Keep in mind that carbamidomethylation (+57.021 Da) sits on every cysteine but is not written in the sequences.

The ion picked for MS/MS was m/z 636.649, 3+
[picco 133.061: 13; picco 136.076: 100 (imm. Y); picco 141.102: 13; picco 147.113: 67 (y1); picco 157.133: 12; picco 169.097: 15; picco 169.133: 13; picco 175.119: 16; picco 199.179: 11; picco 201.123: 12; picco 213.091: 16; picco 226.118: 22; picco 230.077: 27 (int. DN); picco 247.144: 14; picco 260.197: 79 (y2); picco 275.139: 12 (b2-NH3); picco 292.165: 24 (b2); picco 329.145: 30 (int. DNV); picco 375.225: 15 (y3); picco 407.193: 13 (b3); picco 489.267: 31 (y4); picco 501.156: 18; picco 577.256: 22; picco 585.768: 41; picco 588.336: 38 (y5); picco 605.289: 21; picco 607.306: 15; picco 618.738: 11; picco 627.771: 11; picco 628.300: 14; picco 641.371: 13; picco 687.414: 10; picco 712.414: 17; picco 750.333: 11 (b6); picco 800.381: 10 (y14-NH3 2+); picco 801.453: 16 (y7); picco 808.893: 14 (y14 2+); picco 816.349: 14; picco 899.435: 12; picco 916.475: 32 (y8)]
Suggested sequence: YKDDLDNKDNVVNDIK - 99%
PTMs: none
Elemental formula: C81H130N22O31
Monoisotopic mass: 1906.9272 Da
Backbone bonds with an ion: 10 of 15
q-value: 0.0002
Protein match: Tetratricopeptide repeat protein, putative (PF3D7_1241900, Q8I510)
Measured neutral mass: 1906.925 Da

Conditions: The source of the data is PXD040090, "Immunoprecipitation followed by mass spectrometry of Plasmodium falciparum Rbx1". Sample origin: Plasmodium falciparum 3D7. Proteolysis: trypsin. The peptide ions were fragmented by HCD; the mass spectrometer was Q Exactive HF.